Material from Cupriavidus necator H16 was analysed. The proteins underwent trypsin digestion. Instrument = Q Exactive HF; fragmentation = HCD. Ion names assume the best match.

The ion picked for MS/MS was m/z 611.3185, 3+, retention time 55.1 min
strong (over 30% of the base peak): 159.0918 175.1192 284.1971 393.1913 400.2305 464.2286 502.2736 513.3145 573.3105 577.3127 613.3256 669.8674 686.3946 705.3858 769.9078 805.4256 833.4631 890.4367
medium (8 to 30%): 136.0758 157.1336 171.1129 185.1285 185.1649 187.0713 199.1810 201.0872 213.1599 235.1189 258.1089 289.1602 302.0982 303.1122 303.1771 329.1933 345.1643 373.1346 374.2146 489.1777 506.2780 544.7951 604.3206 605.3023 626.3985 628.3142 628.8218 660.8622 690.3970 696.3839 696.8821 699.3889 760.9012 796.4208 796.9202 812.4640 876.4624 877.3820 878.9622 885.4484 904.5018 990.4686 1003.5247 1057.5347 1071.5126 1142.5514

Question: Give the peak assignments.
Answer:
464.23,y_4
577.31,y_5
400.23,y_4-64
513.31,y_5-64
393.19,y_3
175.12,y_1
284.20,b_3
185.16,a_2
213.16,b_2
690.40,y_6
1071.51,b_11
329.19,y_3-64
626.40,y_6-64
1142.55,b_12
373.13,int. ADAD
885.45,b_9
699.39,b_7
876.46,y_8
303.11,int. C[Carbamidomethyl]AA
812.46,y_8-64
302.10,int. DAD
289.16,y_5^2
258.11,int. AAD

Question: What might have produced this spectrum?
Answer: LVAIC[Carbamidomethyl]AAADADALLAAM[Oxidation]R
Conf.: 99%
Likely also present: GRDIYLGDIWPTSEEIHALMK, 4+, precursor 611.81. Ions: b_5 605.30, b_8 890.44, b_9 1003.52, y_9 1057.53